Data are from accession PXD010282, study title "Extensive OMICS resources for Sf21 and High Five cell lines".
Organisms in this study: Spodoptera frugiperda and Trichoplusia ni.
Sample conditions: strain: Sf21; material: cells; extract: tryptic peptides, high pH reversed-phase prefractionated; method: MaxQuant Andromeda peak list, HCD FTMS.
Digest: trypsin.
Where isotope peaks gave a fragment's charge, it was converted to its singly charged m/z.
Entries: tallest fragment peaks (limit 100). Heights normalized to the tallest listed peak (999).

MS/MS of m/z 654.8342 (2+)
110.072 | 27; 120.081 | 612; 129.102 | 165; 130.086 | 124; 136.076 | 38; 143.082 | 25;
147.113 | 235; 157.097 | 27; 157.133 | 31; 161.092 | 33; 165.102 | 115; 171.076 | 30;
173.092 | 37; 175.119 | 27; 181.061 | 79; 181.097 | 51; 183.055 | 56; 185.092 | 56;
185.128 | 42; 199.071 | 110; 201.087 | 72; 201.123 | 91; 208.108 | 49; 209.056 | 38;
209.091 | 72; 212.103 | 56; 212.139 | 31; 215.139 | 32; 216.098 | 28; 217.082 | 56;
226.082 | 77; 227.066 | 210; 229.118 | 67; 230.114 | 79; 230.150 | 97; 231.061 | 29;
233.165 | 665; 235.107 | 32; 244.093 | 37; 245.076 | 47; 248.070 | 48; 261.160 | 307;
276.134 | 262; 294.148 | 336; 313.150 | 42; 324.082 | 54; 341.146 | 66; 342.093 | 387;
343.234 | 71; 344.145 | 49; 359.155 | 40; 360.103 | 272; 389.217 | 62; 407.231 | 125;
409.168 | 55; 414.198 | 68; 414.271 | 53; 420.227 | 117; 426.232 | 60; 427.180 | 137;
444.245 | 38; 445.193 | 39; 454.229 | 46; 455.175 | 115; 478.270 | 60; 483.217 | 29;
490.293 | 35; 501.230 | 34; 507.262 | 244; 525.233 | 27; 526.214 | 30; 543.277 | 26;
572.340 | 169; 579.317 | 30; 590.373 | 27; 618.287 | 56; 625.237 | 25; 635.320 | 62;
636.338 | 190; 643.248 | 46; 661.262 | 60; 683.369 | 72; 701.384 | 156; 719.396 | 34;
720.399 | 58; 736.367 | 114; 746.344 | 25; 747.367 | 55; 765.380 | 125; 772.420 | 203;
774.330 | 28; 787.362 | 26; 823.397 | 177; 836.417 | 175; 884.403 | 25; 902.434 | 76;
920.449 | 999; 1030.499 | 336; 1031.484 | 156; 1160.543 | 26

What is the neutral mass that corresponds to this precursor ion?
Result 1307.654 Da; calc: (m/z − 1.00728) × 2.

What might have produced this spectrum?
IFQPSTQSC(+57.02)IK, probability 0.99

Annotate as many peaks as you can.
147.113 [y1], 420.227 [y3], 507.262 [y4], 635.320 [y5], 736.367 [y6], 823.397 [y7], 920.449 [y8], 261.160 [b2], 389.217 [b3], 129.102 [y1-H2O], 130.086 [y1-NH3], 618.287 [y5-NH3], 902.434 [y8-H2O], 1030.499 [y9-H2O], 1031.484 [y9-NH3], 233.165 [a2], 157.097 [int PS-CO], 185.092 [int PS], 212.103 [int TQ-H2O], 216.098 [int QS], 230.114 [int TQ], 248.070 [int SC(+57.02)], 276.134 [int FQ], 313.150 [int QPS], 414.198 [int QPST], 501.230 [int PSTQS], 661.262 [int PSTQSC(+57.02)], 120.081 [immonium F]

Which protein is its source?
Polycomb protein esc (LOC118269692, A0A9R0D5K9, Spodoptera frugiperda), residues 163 to 173 (other genes whose proteins hold it: 1).

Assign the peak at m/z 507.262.
You are looking at y4 at m/z 507.262, which corresponds to the last 4 residues (SCIK), charge 1+.

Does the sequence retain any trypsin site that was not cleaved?
The peptide contains none.